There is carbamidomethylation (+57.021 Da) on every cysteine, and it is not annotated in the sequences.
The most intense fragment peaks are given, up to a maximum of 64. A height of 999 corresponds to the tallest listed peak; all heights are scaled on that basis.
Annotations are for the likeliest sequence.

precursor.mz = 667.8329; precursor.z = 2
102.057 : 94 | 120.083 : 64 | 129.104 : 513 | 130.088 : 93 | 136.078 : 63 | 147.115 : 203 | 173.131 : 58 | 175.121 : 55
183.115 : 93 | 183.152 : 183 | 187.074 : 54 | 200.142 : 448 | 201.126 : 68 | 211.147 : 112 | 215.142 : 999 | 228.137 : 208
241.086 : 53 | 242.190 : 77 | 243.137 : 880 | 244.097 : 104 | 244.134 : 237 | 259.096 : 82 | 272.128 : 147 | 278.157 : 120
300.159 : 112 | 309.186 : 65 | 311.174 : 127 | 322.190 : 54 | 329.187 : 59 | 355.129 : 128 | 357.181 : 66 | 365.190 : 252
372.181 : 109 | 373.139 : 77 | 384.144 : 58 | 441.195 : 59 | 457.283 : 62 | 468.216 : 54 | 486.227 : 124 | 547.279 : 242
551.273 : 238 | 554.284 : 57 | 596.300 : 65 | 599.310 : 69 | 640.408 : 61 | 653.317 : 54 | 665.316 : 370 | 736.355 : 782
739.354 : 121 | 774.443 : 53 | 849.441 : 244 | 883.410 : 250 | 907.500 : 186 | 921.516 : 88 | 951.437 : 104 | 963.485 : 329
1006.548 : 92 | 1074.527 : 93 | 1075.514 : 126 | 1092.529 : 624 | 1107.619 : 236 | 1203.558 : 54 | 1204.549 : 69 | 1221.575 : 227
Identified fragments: 147.115 is y(1)+ +K, 278.157 is y(2)+ +M, 365.190 is y(3)+ +S, 551.273 is y(4)+ +W, 665.316 is y(5)+ +N, 736.355 is y(6)+ +A, 849.441 is y(7)+ +L, 963.485 is y(8)+ +N, 1092.529 is y(9)+ +E, 1221.575 is y(10)+ +E, 243.137 is b(2)+ +IE, 372.181 is b(3)+ +E, 486.227 is b(4)+ +N, 599.310 is b(5)+ +L, 129.104 is y(1)-H2O+, 130.088 is y(1)-NH3+, 1074.527 is y(9)-H2O+, 1203.558 is y(10)-H2O+, 1204.549 is y(10)-NH3+, 468.216 is b(4)-H2O+, 653.317 is b(6)-NH3+, 215.142 is a(2)+, 200.142 is int(NL-CO), 228.137 is int(NL), 241.086 is int(EE-H2O), 244.097 is int(EN), 259.096 is int(EE), 355.129 is int(EEN-H2O), 357.181 is int(ENL), 373.139 is int(EEN), 102.057 is immonium E
Interpretation: IEENLANWSMK [secure]
PTMs: none
Precursor error: +13.2 ppm
Organism: Carnobacterium divergens
Precursor neutral mass: 1333.651 Da
Residues the ladder does not order: none

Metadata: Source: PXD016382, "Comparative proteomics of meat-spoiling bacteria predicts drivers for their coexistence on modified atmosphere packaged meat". The sample: material: bacterial cells; medium: meat simulation medium; time: exponential growth phase. The proteins had been digested by trypsin. The instrument in this experiment was Q Exactive HF-X; ions were fragmented by HCD.